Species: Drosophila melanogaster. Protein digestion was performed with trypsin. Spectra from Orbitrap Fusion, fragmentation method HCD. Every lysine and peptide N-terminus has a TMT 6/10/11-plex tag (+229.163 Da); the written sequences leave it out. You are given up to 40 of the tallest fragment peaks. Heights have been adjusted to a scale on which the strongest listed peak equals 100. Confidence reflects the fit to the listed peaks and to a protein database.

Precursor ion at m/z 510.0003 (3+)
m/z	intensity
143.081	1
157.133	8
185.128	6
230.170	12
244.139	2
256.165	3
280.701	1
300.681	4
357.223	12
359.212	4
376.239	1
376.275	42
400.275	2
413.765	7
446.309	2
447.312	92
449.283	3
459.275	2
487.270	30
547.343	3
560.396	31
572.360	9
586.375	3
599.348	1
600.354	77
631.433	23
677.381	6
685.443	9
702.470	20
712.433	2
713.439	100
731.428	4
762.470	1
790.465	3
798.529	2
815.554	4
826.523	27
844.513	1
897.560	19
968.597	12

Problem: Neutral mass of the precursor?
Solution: Result 1526.979 Da; calc: (m/z − 1.00728) × 3.

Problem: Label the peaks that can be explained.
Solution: y1 +K (376.275) | y2 +A (447.312) | y3 +I (560.396) | y3^2 (280.701) | y4 +A (631.433) | y5 +A (702.470) | y6 +I (815.554) | b1 +E (359.212) | b2 +Q (487.270) | b3 +L (600.354) | b4 +L (713.439) | b5 +I (826.523) | b6 +A (897.560) | b7 +A (968.597) | y5-17 (685.443) | y6-17 (798.529) | a2 (459.275) | a3 (572.360) | AA internal (143.081) | IA-28 internal (157.133) | IA internal (185.128) | IAA internal (256.165) | intact tag (230.170)

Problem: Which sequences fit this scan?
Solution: EQLLIAAIAK [very strong]

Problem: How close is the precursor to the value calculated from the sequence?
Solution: The calculated m/z is 510.0007, so the error is -0.7 ppm.

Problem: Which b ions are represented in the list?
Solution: b1, b2, b3, b4, b5, b6 and b7.

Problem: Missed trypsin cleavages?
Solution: Zero missed sites.

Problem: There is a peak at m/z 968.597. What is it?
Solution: m/z 968.597 is labelled b7, which refers to the first 7 residues (EQLLIAA), charge 1+.